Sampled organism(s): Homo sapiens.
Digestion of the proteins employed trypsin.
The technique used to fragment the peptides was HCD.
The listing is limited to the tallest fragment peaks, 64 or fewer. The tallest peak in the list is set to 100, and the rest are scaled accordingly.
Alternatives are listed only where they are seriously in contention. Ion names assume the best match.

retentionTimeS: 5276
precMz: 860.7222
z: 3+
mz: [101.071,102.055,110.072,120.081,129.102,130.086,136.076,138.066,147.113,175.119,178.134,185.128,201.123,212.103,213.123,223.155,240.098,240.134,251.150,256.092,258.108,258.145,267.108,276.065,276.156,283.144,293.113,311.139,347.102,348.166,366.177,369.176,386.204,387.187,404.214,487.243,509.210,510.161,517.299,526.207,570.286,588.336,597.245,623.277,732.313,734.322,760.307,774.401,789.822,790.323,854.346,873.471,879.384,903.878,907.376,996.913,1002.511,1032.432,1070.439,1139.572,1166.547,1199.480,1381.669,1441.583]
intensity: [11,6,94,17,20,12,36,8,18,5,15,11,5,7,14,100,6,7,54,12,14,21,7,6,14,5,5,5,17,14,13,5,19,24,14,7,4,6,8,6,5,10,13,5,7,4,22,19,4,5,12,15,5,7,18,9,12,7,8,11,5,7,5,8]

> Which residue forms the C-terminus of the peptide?
The residue is lysine (K).

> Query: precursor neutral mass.
It is 2579.145 Da, since (m/z − 1.00728) × 3 gives that value.

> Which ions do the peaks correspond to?
y1 = 147.113, y2 = 276.156, y3 = 404.214, y4 = 517.299, y5 = 588.336, y7 = 774.401, y8 = 873.471, y9 = 1002.511, y10 = 1139.572, y10++ = 570.286, y12 = 1381.669, b2 = 251.150, b3 = 366.177, b4 = 526.207, b5 = 597.245, b6 = 760.307, b7 = 907.376, b8 = 1070.439, b9 = 1199.480, b11 = 1441.583, b12++ = 789.822, b13++ = 854.346, b14++ = 903.878, b16++ = 996.913, b17++ = 1032.432, y1-H2O = 129.102, y1-NH3 = 130.086, y2-H2O = 258.145, y3-H2O = 386.204, y3-NH3 = 387.187, b3-H2O = 348.166, a2 = 223.155, a6 = 732.313, a7 = 879.384, internal-AI = 185.128, internal-QE-H2O = 240.098, internal-QE = 258.108, internal-HE = 267.108, internal-DC[+57.0215] = 276.065, internal-YF-CO = 283.144, internal-YE = 293.113, internal-YF = 311.139, internal-DC[+57.0215]A = 347.102, internal-ENQH = 509.210, imm(Q) = 101.071, imm(E) = 102.055, imm(H) = 110.072, imm(F) = 120.081, imm(Y) = 136.076, b12++ M+1 = 790.323

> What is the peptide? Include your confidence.
HIDC[+57.0215]AYFYENQHEVGEAIQEK (confidence 99%)

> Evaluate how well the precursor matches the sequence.
Error in ppm: +2.4 (calculated m/z 860.7202).

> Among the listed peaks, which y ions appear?
y1, y2, y3, y4, y5, y7, y8, y9, y10 and y12.